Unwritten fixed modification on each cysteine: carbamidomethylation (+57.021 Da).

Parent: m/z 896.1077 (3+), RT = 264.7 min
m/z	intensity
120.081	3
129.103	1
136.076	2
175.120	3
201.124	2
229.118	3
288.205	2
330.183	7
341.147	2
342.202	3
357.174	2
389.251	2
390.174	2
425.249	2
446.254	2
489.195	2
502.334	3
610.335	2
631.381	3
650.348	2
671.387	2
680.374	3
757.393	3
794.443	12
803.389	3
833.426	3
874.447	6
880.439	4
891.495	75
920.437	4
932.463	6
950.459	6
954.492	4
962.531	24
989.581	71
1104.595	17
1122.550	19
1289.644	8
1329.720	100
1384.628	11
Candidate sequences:
- LDLLTCTKEDLDFCAPYEITLR	0.99
Mods: only the fixed ones | Chemical formula: C118H188N28O39S2 | Precursor error: -0.6 ppm | Backbone bonds with an ion: 11 of 21 | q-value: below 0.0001 | From protein: Arginine N-methyltransferase 1 (BN1205_070430, B9QLS1) | Position in protein: 274-295 | Observed mass: 2685.301 Da
Fragment assignments: y1 175.120 | y2 288.205 | y3 389.251 | y4 502.334 | y5 631.381 | y6 794.443 | y7 891.495 | y7++ 446.254 | y8 962.531 | y9 1122.550 | b2 229.118 | b3 342.202 | a2 201.124 | F immonium 120.081 | Y immonium 136.076

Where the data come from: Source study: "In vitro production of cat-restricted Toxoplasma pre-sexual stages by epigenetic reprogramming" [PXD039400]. Species listed for the study: Homo sapiens and Toxoplasma gondii RH. Recorded for this sample: strain: RH AP2XII-1 mAID / AP2XI-2 mAID; material: infected human foreskin fibroblast cells; genotype: AP2XII-1 and AP2XI-2 conditional double knockdown (auxin-inducible degron); treatment: indole-3-acetic acid (AP2 depletion); time: 48 h; medium: DMEM with 10% fetal bovine serum. Enzyme used for proteolysis: trypsin. For these measurements the instrument was Q Exactive HF.